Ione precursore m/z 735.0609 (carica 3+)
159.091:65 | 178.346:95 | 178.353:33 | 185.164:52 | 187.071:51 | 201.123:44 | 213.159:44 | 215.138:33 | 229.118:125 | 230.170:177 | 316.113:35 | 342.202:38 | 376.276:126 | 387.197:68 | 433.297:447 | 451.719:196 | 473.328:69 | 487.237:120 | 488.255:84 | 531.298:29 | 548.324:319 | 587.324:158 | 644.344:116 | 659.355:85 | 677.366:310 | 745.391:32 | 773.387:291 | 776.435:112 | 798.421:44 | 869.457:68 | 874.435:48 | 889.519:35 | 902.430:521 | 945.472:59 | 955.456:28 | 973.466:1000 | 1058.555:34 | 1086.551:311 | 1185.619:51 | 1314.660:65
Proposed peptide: (tmt)-EEVGEEAIVELVEN(deam)GK(tmt) [99%]
Mods: a TMT 6/10/11-plex tag on the N-terminus, deamidation on N14 and a TMT 6/10/11-plex tag on K16; Chemical formula: C90[13C]8H161N19[15N]2O35; Calculated monoisotopic mass: 2202.1673 Da; Precursor error: -2.9 ppm; Explained intensity: 86%; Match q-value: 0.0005
What each peak is: y1 at 376.276, y2 at 433.297, y3 at 548.324, y4 at 677.366, y5 at 776.435, y6 at 889.519, b2 at 488.255, b3 at 587.324, b4 at 644.344, b5 at 773.387, b6 at 902.430, b7 at 973.466, b8 at 1086.551, b9 at 1185.619, b10 at 1314.660, y3-NH3 at 531.298, y4-H2O at 659.355, b7-H2O at 955.456, a5 at 745.391, a6 at 874.435, a7 at 945.472, a8 at 1058.555, IV-CO internal at 185.164, GE internal at 187.071, EV-CO internal at 201.123, IV internal at 213.159, EV internal at 229.118, GEE internal at 316.113, IVE internal at 342.202, cleaved tag at 230.170

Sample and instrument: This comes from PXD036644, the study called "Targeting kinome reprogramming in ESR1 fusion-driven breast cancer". Organisms in this study: Homo sapiens and Mus musculus. Conditions of this sample: material: patient-derived xenograft tumor; clinical group: ER-positive breast cancer; fraction: 04. Digestion protease: trypsin. Data were collected with HCD fragmentation on LTQ Orbitrap.